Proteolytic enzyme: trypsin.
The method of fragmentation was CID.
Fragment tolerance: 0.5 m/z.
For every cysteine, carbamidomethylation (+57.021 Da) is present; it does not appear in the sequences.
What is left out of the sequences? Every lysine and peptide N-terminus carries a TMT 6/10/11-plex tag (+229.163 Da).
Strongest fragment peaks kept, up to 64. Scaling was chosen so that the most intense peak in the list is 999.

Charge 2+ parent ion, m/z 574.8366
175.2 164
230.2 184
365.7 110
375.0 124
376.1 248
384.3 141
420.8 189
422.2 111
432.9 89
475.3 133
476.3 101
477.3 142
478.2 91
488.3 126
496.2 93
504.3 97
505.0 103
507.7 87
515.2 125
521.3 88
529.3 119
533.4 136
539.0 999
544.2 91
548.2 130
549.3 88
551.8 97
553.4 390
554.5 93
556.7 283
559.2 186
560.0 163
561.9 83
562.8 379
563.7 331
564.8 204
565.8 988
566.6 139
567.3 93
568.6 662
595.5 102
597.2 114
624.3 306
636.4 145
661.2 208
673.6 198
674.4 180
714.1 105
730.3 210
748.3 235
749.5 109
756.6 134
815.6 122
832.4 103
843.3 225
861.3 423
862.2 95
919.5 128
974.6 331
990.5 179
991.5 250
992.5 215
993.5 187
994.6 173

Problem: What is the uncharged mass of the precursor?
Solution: 1147.659 Da [(m/z − 1.00728) × 2].

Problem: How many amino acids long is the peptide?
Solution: Number of residues: 8.

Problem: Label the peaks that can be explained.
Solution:
175.2 y1 +R
488.3 y4 +SLL
832.4 y7 +CAL
477.3 b2 +SC
548.2 b3 +A
661.2 b4 +L
748.3 b5 +S
861.3 b6 +L
974.6 b7 +L
730.3 b5-H2O
843.3 b6-H2O
565.8 parent-H2O(2+)
749.5 b5+i
862.2 b6+i

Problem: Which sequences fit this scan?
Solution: SCALSLLR
Estimated probability: 99%

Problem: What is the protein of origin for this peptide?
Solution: SH2 domain-containing protein 5 (Sh2d5, Q8JZW5, Mus musculus), residues 310 to 317.

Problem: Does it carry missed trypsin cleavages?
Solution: Count: 0.